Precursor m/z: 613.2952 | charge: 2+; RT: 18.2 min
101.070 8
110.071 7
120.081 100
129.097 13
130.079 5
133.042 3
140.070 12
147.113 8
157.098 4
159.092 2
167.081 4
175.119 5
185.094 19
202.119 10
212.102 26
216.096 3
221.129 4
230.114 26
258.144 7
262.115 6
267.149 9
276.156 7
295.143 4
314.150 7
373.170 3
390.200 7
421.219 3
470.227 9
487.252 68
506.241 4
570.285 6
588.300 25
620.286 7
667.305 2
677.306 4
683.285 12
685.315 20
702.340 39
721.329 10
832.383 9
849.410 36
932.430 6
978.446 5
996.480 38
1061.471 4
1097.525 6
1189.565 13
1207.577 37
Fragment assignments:
- y1, 147.113
- y2, 276.156
- y3, 390.200
- y4, 487.252
- y5, 588.300
- y6, 702.340
- y7, 849.410
- y8, 996.480
- y9, 1097.525
- b2, 230.114
- y2-H2O, 258.144
- y3-NH3, 373.170
- y4-NH3, 470.227
- y5-H2O, 570.285
- y6-NH3, 685.315
- y7-NH3, 832.383
- b2-H2O, 212.102
- b4-H2O, 506.241
- b5-H2O, 620.286
- b6-H2O, 721.329
- b8-H2O, 932.430
- b9-H2O, 1061.471
- a1, 101.070
- a2, 202.119
- int. NT, 216.096
- int. FF-CO, 267.149
- int. FF, 295.143
- imm. F, 120.081
Sequence: QTFFNTPNEK
How sure: 99%
Other possibilities: none in contention
PTMs: none
Molecular formula: C55H80N14O18
Error: -1.3 ppm
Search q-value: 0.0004
Neutral mass: 1224.576 Da
Specificity: one end was not made by the enzyme

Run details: The proteins had been digested by trypsin.